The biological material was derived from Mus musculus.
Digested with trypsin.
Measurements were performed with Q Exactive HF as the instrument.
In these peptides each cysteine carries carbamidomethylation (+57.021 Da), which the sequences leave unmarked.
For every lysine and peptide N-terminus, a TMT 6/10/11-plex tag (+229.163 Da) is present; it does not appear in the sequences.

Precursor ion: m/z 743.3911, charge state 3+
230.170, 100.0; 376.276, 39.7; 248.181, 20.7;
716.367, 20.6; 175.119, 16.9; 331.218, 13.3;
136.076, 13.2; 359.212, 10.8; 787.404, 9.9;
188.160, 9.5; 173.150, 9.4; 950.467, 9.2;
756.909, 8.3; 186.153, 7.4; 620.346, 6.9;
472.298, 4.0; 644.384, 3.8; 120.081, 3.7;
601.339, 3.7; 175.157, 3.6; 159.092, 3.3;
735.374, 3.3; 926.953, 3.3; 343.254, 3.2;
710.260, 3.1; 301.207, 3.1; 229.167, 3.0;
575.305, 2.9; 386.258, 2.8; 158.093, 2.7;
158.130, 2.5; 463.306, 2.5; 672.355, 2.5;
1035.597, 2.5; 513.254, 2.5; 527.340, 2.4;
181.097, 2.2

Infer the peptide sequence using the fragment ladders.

The precursor sits at m/z 743.3911 with charge 3+, so the neutral mass is 2227.151 Da.

Beginning at water plus a proton (19.018), read the y ions from the C-terminus:
y1 376.276: +357.258 = K(+229.16)
y3 620.346: +244.070 = a gap (could be D + E, or M(+15.99) + P, in either order)
y4 735.374: +115.028 = D
The gap from the last y ion to the whole peptide (MH+) is 1492.78, which corresponds to an unread stretch

b series, N-terminal end first, starting from the mass of a proton (1.007):
b1 359.212: +358.205 = E with the terminal +229.16
b2 472.298: +113.086 = L/I
b3 601.339: +129.041 = E
b4 716.367: +115.028 = D
b5 787.404: +71.037 = A
b6 950.467: +163.063 = Y

The complement of y 735.374 lies 543.33 from b 950.467: a gap (could be K(+229.16) + W, in either order)

Reading, N- to C-terminus: ELEDAY(543.33 Da)D(244.070 Da)K (unresolved stretches are given as masses). L = Leu or Ile.

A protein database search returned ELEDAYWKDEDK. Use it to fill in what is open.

WK[+229.1629] accounts for the 543.33 gap (calc. 543.337).
ED accounts for the 244.070 gap (calc. 244.070).
The peptide's calculated mass is 2227.162 Da.

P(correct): 99%
Fragment annotation: 136.076 -> imm. Y, 159.092 -> imm. W, 230.170 -> intact tag, 331.218 -> a1, 359.212 -> b1, 376.276 -> y1, 472.298 -> b2, 601.339 -> b3, 620.346 -> y3, 716.367 -> b4, 735.374 -> y4, 756.909 -> y8^2, 787.404 -> b5, 926.953 -> b11^2, 950.467 -> b6